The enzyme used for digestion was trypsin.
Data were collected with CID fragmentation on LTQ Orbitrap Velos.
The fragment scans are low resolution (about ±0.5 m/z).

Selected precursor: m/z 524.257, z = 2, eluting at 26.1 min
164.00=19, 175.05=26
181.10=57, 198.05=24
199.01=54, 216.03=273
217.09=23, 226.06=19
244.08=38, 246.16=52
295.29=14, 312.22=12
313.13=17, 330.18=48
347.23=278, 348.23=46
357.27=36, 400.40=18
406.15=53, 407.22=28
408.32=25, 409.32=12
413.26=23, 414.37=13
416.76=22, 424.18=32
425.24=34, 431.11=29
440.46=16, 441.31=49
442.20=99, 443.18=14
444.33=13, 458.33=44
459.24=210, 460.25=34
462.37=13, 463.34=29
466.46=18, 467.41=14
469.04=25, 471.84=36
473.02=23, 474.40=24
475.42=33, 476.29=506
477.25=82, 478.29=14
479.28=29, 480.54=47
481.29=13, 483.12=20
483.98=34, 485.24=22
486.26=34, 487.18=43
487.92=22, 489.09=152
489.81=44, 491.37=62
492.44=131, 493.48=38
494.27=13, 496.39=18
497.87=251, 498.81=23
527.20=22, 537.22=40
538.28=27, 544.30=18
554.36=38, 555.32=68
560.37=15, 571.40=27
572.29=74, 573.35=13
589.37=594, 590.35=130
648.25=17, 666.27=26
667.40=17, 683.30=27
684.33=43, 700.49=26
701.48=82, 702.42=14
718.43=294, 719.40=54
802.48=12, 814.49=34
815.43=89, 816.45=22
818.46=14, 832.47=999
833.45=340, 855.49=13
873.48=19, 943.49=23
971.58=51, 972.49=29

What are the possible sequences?
1) SQNELETAR [99%]

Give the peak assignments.
* 246.16 = y2
* 347.23 = y3
* 476.29 = y4
* 589.37 = y5
* 718.43 = y6
* 832.47 = y7
* 216.03 = b2
* 459.24 = b4
* 458.33 = y4-H2O
* 571.40 = y5-H2O
* 700.49 = y6-H2O
* 814.49 = y7-H2O
* 815.43 = y7-NH3
* 943.49 = y8-NH3
* 198.05 = b2-H2O
* 441.31 = b4-H2O
* 442.20 = b4-NH3
* 554.36 = b5-H2O
* 555.32 = b5-NH3
* 683.30 = b6-H2O
* 684.33 = b6-NH3
* 701.48 = b6 or y6-NH3
* 443.18 = b4-NH3 isotope
* 460.25 = b4 isotope
* 477.25 = y4 isotope
* 590.35 = y5 isotope
* 719.40 = y6 isotope
* 816.45 = y7-NH3 isotope
* 833.45 = y7 isotope

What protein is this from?
Chromosome partition protein Smc (p115, Q5ZZM9, Mesomycoplasma hyopneumoniae), residues 796 to 804.

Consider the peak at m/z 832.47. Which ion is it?
Peak at m/z 832.47, assigned y7: the last 7 residues (NELETAR), charge 1+.